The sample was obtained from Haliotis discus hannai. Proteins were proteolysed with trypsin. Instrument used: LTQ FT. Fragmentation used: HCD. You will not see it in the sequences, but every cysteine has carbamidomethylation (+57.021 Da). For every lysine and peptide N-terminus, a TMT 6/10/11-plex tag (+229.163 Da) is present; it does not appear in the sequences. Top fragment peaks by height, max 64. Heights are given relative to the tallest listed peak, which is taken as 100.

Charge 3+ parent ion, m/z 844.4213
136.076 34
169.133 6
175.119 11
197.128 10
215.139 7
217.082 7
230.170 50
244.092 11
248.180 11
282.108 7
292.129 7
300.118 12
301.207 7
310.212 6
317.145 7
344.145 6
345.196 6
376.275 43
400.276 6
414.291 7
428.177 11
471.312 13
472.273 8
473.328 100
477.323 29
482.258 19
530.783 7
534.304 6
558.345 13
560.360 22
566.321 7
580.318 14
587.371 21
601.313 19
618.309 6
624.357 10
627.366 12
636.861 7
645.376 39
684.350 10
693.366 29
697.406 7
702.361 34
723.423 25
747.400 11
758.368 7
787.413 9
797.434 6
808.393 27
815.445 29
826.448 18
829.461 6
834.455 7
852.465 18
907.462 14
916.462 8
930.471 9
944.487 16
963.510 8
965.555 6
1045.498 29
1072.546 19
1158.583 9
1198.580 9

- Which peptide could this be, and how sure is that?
  1) NQETIN[Deamidated]DLTDQLEYM[Oxidation]TK | confident

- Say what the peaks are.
  376.28 = y1, 477.32 = y2, 624.36 = y3, 916.46 = y5, 472.27 = b2, 601.31 = b3, 702.36 = b4, 815.45 = b5, 930.47 = b6, 1045.50 = b7, 1158.58 = b8, 560.36 = y3-CH4SO, 723.42 = y4-CH4SO, 852.47 = y5-CH4SO, 965.56 = y6-CH4SO, 684.35 = b4-H2O, 797.43 = b5-H2O, 344.15 = internal IN[Deamidated]D, 136.08 = immonium Y, 230.17 = intact tag

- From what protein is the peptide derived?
  Paramyosin (A0A286QYA2), residues 118 to 134.

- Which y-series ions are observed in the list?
  y1, y2, y3 and y5.